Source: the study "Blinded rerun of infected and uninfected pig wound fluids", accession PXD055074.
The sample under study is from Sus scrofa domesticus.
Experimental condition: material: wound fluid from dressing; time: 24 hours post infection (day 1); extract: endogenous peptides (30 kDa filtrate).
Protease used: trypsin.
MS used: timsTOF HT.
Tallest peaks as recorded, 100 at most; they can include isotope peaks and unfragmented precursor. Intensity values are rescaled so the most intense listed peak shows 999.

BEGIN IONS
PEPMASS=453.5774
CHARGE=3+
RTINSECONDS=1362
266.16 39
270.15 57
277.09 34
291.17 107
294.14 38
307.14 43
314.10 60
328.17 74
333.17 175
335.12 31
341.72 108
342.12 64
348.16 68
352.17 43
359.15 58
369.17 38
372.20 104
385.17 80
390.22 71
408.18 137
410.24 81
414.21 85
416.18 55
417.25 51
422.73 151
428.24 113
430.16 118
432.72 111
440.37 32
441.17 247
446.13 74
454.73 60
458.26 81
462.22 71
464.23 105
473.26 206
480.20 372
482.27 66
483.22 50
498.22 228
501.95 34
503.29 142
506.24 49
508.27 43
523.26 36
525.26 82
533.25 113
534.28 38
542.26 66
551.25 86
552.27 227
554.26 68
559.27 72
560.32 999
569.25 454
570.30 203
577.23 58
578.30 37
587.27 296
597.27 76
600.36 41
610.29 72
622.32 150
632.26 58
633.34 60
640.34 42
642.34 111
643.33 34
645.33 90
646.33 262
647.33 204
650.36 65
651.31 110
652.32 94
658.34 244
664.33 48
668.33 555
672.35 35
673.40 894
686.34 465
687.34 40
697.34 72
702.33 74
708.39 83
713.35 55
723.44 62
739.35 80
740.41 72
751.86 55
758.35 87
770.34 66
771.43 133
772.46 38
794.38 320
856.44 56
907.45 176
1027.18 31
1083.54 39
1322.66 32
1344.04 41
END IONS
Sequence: EEKEAVLGLWGK
Estimated probability: 99%
Elemental formula: C62H99N15O19
Share of listed intensity explained: 38%
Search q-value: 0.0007
Stretches of unproven order: E1-A5, G11-K12
What each peak is:
390.22: y3
414.21: int(GLWG)
498.22: b4-H2O
503.29: y4
559.27: a5
560.32: y5
569.25: b5-H2O
578.30: b10++
587.27: b5
658.34: a6
668.33: b6-H2O
673.40: y6
686.34: b6
687.34: b6 M+1
772.46: y7
856.44: b8